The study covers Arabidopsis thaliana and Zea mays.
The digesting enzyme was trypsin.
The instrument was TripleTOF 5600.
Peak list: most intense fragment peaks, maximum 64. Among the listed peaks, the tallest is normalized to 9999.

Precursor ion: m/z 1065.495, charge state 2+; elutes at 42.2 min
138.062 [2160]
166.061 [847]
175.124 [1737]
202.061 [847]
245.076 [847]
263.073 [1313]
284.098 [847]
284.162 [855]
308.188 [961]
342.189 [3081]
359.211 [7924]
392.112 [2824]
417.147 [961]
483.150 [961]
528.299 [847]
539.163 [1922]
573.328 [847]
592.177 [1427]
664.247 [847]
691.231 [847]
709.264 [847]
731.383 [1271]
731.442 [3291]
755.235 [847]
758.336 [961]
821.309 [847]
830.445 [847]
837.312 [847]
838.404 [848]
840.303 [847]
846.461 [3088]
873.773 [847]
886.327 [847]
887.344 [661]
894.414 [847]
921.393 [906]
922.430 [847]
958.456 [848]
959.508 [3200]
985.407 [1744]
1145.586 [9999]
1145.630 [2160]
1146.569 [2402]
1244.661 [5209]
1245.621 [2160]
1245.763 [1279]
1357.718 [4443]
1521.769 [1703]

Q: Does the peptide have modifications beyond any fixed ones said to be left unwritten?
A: Yes. Modification entry: oxidation on M2 and oxidation on M3.

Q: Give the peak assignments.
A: 175.124 y1 | 245.076 int DE | 263.073 int M[+15.9949]D | 342.189 y3-NH3 | 359.211 y3 | 392.112 int M[+15.9949]DE | 417.147 b4-CH4SO | 573.328 y5 | 592.177 b5-H2O | 709.264 b6-CH4SO | 731.383 y7 | 755.235 b6-H2O | 846.461 y8 | 886.327 b7 | 887.344 b7 13C | 959.508 y9 | 985.407 b8 | 1145.586 y11 | 1244.661 y12 | 1357.718 y13

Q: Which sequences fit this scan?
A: AM[+15.9949]M[+15.9949]DEYLVGEIDASTIPSR - 99%

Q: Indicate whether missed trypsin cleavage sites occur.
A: No.

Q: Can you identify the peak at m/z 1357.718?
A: Identity of m/z 1357.718: y13 - the last 13 residues (LVGEIDASTIPSR), charge 1+.

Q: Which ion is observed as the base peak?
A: Ion: y11. m/z: 1145.586. Corresponds to the last 11 residues (GEIDASTIPSR), charge 1+.